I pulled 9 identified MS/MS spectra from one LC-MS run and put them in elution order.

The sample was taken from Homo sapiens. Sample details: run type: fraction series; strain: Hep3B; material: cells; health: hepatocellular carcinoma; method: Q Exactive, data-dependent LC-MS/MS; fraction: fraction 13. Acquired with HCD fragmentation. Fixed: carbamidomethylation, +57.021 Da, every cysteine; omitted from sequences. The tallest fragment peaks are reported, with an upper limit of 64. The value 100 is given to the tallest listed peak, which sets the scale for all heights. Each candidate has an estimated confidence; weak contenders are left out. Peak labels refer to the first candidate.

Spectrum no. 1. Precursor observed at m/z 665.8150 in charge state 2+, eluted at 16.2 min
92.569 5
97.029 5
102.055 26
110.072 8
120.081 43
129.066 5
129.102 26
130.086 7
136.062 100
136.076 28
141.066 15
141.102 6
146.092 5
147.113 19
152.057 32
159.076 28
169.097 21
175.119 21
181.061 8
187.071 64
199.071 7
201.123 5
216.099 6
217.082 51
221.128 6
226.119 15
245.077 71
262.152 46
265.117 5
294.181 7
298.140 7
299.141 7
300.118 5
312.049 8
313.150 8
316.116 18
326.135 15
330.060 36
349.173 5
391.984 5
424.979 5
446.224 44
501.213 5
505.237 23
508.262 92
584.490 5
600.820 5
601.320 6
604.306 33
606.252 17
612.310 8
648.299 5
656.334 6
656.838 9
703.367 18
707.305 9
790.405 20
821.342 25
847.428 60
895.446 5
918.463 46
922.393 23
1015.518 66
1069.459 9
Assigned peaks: {"175.12": "y1", "262.15": "y2", "505.24": "y4", "604.31": "y5", "703.37": "y6", "790.41": "y7", "847.43": "y8", "918.46": "y9", "1015.52": "y10", "508.26": "y10++", "187.07": "b2", "316.12": "b3", "159.08": "a2", "129.07": "internal AG", "141.10": "internal PA-CO", "169.10": "internal PA", "216.10": "internal AGS", "226.12": "internal PAG", "298.14": "internal EPA", "313.15": "internal PAGS", "102.06": "immonium E"}
Putative peptide: GEEPAGSVVQDSR
Confidence: 99%
Not ruled out: none found
Explained intensity: 47%
Bonds covered: 10 of 12

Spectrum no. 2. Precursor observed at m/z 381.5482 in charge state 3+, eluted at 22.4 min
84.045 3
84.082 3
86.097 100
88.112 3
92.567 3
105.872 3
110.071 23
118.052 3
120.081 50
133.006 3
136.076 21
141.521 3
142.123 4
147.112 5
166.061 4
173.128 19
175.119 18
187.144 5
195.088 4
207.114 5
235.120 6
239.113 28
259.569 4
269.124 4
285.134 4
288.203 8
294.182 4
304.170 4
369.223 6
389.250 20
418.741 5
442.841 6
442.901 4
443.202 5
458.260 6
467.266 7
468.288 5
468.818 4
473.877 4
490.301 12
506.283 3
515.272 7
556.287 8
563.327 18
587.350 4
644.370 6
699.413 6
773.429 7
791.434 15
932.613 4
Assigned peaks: {"175.12": "y1", "288.20": "y2", "389.25": "y3", "490.30": "y4", "587.35": "y5", "294.18": "y5++", "644.37": "y6", "791.43": "y7", "515.27": "y9++", "556.29": "b5", "773.43": "y7-H2O", "187.14": "a2", "239.11": "internal TH", "285.13": "internal HF", "443.20": "internal THFG", "86.10": "immonium L/I", "110.07": "immonium H", "120.08": "immonium F"}
Putative peptide: ITHFGPTTLR
Confidence: 99%
Not ruled out: none found
Explained intensity: 64%
Bonds covered: 8 of 9

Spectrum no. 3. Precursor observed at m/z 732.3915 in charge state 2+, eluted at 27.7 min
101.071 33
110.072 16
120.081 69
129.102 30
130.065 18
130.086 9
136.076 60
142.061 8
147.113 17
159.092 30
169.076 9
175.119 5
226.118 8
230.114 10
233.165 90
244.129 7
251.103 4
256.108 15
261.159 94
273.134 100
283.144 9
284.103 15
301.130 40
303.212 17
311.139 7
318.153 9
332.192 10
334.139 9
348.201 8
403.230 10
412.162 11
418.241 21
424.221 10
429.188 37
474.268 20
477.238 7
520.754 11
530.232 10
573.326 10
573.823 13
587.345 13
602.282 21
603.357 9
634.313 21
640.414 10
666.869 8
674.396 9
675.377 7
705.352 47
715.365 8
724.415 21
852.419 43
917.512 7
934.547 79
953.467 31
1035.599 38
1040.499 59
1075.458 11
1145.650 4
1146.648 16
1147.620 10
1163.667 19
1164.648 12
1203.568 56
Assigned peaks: {"147.11": "y1", "261.16": "y2", "332.19": "y3", "403.23": "y4", "474.27": "y5", "587.35": "y6", "724.42": "y7", "934.55": "y9", "1035.60": "y10", "1163.67": "y11", "675.38": "y12++", "301.13": "b2", "429.19": "b3", "530.23": "b4", "129.10": "y1-H2O", "130.09": "y1-NH3", "244.13": "y2-NH3", "917.51": "y9-NH3", "1145.65": "y11-H2O", "1146.65": "y11-NH3", "573.33": "y11-H2O++", "573.82": "y11-NH3++", "666.87": "y12-NH3++", "284.10": "b2-NH3", "412.16": "b3-NH3", "273.13": "a2", "230.11": "internal QT", "348.20": "internal PLH", "101.07": "immonium Q", "110.07": "immonium H", "159.09": "immonium W"}
Putative peptide: NWQTPLHIAAANK
Confidence: 99%
Not ruled out: none found
Explained intensity: 50%
Bonds covered: 11 of 12

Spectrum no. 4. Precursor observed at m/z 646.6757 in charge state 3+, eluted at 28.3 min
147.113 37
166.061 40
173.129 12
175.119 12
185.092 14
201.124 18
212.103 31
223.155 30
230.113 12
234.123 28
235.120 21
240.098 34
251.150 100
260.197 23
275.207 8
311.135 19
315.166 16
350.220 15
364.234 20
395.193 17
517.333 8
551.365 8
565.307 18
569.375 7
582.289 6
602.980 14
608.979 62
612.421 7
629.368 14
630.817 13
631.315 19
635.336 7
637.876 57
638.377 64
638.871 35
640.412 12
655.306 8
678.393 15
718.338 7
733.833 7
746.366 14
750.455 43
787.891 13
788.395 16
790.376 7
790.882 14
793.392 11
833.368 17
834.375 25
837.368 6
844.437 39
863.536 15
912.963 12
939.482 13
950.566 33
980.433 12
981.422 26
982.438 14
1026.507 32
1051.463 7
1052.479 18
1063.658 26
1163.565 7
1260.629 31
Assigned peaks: {"147.11": "y1", "260.20": "y2", "517.33": "y5", "939.48": "y9", "1026.51": "y10", "1163.57": "y11", "582.29": "y11++", "1260.63": "y12", "630.82": "y12++", "787.89": "y15++", "844.44": "y16++", "912.96": "y17++", "608.98": "y17+++", "251.15": "b2", "364.23": "b3", "565.31": "b5", "678.39": "b6", "790.38": "b15++", "223.16": "a2", "315.17": "internal LSN", "631.32": "y12++ isotope", "788.40": "y15++ isotope"}
Putative peptide: IHLSNLPHSGYSDSAVLK
Confidence: 99%
Not ruled out: none found
Explained intensity: 40%
Bonds covered: 12 of 17

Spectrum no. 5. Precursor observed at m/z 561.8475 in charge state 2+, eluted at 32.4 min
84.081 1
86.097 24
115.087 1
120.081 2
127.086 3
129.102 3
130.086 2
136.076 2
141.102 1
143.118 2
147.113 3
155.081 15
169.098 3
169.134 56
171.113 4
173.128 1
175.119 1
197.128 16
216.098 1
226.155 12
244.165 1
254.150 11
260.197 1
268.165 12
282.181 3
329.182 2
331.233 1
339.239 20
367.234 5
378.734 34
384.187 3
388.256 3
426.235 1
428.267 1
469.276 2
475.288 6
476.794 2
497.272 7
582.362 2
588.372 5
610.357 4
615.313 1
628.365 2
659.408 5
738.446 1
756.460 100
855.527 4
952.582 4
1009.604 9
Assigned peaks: {"147.11": "y1", "260.20": "y2", "331.23": "y3", "388.26": "y4", "475.29": "y5", "588.37": "y6", "659.41": "y7", "756.46": "y8", "378.73": "y8++", "855.53": "y9", "428.27": "y9++", "952.58": "y10", "476.79": "y10++", "1009.60": "y11", "171.11": "b2", "268.17": "b3", "367.23": "b4", "129.10": "y1-H2O", "130.09": "y1-NH3", "738.45": "y8-H2O", "143.12": "a2", "339.24": "a4", "127.09": "internal GP-CO", "141.10": "internal PA-CO", "155.08": "internal GP", "169.10": "internal PA", "169.13": "internal PV-CO", "197.13": "internal PV", "216.10": "internal SGA", "254.15": "internal GPV", "282.18": "internal PAI", "329.18": "internal AISG", "426.24": "internal PAISG", "497.27": "internal PAISGA", "84.08": "immonium K-NH3", "86.10": "immonium L/I"}
Putative peptide: IGPVPAISGALK
Confidence: 99%
Not ruled out: none found
Explained intensity: 91%
Bonds covered: 11 of 11

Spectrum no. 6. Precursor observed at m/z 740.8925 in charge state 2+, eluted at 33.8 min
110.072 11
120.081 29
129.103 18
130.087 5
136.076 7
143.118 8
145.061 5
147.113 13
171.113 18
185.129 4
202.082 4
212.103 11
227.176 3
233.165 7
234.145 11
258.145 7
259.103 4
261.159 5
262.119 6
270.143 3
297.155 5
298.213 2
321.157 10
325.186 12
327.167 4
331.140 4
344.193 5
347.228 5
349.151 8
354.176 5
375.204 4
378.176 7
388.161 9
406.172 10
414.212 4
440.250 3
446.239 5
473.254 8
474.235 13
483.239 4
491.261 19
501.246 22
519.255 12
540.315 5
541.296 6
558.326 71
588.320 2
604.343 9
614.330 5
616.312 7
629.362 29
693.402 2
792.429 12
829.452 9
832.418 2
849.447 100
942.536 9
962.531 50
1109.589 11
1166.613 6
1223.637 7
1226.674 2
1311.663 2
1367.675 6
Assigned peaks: {"147.11": "y1", "234.15": "y2", "347.23": "y3", "558.33": "y5", "629.36": "y6", "792.43": "y7", "849.45": "y8", "962.53": "y9", "1109.59": "y10", "1166.61": "y11", "1223.64": "y12", "171.11": "b2", "258.15": "b3", "519.26": "b6", "129.10": "y1-H2O", "130.09": "y1-NH3", "540.32": "y5-H2O", "541.30": "y5-NH3", "832.42": "y8-NH3", "473.25": "y9-NH3++", "297.16": "b4-H2O", "354.18": "b5-H2O", "501.25": "b6-H2O", "614.33": "b7-H2O", "143.12": "a2", "491.26": "a6", "145.06": "internal GS", "202.08": "internal GSG", "212.10": "internal PN", "233.17": "internal FI-CO", "259.10": "internal GSGG", "261.16": "internal FI", "262.12": "internal GGF", "325.19": "internal PNL", "349.15": "internal SGGF", "375.20": "internal GGFI", "120.08": "immonium F", "136.08": "immonium Y"}
Putative peptide: LGSGGFIGYAPNLSK
Confidence: 99%
Not ruled out: none found
Explained intensity: 79%
Bonds covered: 12 of 14

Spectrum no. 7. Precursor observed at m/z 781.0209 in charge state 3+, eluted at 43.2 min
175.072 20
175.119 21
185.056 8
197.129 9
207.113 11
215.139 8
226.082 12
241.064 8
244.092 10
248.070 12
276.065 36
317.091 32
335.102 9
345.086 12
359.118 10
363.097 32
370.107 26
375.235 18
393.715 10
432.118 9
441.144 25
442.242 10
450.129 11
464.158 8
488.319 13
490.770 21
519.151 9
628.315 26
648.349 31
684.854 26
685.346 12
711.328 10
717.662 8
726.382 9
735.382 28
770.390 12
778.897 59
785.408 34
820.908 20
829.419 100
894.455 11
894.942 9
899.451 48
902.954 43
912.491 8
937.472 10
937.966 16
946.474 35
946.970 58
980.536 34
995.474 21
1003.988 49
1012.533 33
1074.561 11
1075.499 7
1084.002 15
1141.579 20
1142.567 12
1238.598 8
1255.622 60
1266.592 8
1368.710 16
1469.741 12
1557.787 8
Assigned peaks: {"175.12": "y1", "375.24": "y3", "488.32": "y4", "648.35": "y5", "785.41": "y6", "899.45": "y7", "1012.53": "y8", "1141.58": "y9", "1255.62": "y10", "628.32": "y10++", "1368.71": "y11", "684.85": "y11++", "1469.74": "y12", "735.38": "y12++", "778.90": "y13++", "829.42": "y14++", "902.95": "y15++", "946.47": "y16++", "1003.99": "y17++", "1084.00": "y18++", "175.07": "b2", "335.10": "b3", "450.13": "b4", "1238.60": "y10-NH3", "726.38": "y12-H2O++", "770.39": "y13-NH3++", "820.91": "y14-NH3++", "937.47": "y16-H2O++", "937.97": "y16-NH3++", "995.47": "y17-NH3++", "317.09": "b3-H2O", "432.12": "b4-H2O", "519.15": "b5-H2O", "197.13": "internal TI-H2O", "215.14": "internal TI", "226.08": "internal NE-H2O", "244.09": "internal NE", "248.07": "internal SC", "276.07": "internal CD", "345.09": "internal SCD-H2O", "363.10": "internal SCD", "946.97": "y16++ isotope"}
Putative peptide: SSCDSFTSTINELNHCLSLR
Confidence: 99%
Not ruled out: none found
Explained intensity: 79%
Bonds covered: 17 of 19

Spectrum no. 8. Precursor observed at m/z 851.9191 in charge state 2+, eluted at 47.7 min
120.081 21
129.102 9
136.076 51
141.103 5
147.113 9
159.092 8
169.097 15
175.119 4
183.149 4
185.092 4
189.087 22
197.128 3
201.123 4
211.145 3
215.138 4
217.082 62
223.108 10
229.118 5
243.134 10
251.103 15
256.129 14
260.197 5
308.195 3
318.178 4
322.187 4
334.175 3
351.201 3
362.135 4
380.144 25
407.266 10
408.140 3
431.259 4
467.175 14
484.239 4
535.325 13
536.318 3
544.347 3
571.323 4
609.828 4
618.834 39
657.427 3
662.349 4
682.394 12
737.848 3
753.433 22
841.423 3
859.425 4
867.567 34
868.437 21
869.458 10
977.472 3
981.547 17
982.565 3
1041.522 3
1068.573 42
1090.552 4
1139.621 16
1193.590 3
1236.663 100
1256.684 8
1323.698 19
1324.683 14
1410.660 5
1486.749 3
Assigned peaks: {"147.11": "y1", "260.20": "y2", "407.27": "y3", "535.33": "y5", "682.39": "y6", "753.43": "y7", "981.55": "y9", "1068.57": "y10", "1139.62": "y11", "1236.66": "y12", "618.83": "y12++", "1323.70": "y13", "662.35": "y13++", "1486.75": "y14", "217.08": "b2", "380.14": "b3", "467.18": "b4", "129.10": "y1-H2O", "609.83": "y12-H2O++", "362.14": "b3-H2O", "189.09": "a2", "141.10": "internal PA-CO", "169.10": "internal PA", "185.09": "internal SP", "201.12": "internal SL", "223.11": "internal YS-CO", "229.12": "internal LD", "251.10": "internal YS", "256.13": "internal SPA", "484.24": "internal PASLD", "120.08": "immonium F", "136.08": "immonium Y"}
Putative peptide: SEYSPASLDAFGAFLK
Confidence: 99%
Not ruled out: none found
Explained intensity: 75%
Bonds covered: 12 of 15

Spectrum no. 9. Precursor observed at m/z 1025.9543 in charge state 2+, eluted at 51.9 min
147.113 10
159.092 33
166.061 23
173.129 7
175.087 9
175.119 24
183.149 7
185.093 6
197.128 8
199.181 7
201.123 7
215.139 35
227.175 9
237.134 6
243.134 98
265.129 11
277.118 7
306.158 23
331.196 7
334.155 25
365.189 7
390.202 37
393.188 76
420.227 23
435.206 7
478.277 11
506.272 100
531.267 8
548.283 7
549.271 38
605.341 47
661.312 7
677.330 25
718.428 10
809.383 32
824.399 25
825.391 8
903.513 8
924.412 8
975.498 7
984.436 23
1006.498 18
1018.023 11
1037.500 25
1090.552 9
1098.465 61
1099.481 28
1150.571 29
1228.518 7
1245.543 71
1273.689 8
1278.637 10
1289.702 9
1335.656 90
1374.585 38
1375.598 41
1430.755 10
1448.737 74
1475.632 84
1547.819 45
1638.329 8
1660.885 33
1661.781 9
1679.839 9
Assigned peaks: {"147.11": "y1", "420.23": "y3", "549.27": "y4", "824.40": "y6", "984.44": "y7", "1098.47": "y8", "1245.54": "y9", "1475.63": "y11", "243.13": "b2", "390.20": "b3", "677.33": "b5", "1374.59": "b10", "1228.52": "y9-NH3", "215.14": "a2", "435.21": "internal FWT", "159.09": "immonium W", "1375.60": "b10 isotope"}
Putative peptide: LEFWTEFNCFQECLK
Confidence: 99%
Not ruled out: none found
Explained intensity: 41%
Bonds covered: 12 of 14